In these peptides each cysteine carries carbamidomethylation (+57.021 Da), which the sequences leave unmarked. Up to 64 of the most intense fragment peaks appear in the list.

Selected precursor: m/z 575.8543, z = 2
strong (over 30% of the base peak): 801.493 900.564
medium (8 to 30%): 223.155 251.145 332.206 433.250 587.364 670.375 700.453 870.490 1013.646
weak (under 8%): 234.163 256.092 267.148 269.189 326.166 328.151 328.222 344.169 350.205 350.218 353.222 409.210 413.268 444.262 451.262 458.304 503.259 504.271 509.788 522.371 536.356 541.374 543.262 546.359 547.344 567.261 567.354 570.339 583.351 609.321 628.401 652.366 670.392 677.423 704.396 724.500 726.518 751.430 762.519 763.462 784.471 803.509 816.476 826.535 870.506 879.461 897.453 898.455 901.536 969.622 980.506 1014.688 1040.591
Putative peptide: HLVTLLLWR [very strong]
PTMs: none
Formula: C56H91N15O11
Share of listed intensity explained: 60%
Bonds covered: 6 of 8
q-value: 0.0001
Protein: Single Ig IL-1-related receptor (SIGIRR, Q6IA17)
Observed mass: 1149.694 Da
Fragment assignments: 587.364 -> y4 | 700.453 -> y5 | 801.493 -> y6 | 900.564 -> y7 | 1013.646 -> y8 | 251.145 -> b2 | 350.218 -> b3 | 451.262 -> b4 | 677.423 -> b6 | 344.169 -> y2-NH3 | 570.339 -> y4-NH3 | 784.471 -> y6-NH3 | 332.206 -> b3-H2O | 433.250 -> b4-H2O | 223.155 -> a2 | 567.354 -> prec-NH3^2+ | 328.222 -> int(TLL)

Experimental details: Sample organism: Homo sapiens. Sample conditions: material: esophagogastric junction tissue. The peptides come from proteins digested with trypsin. MS used: autoflex.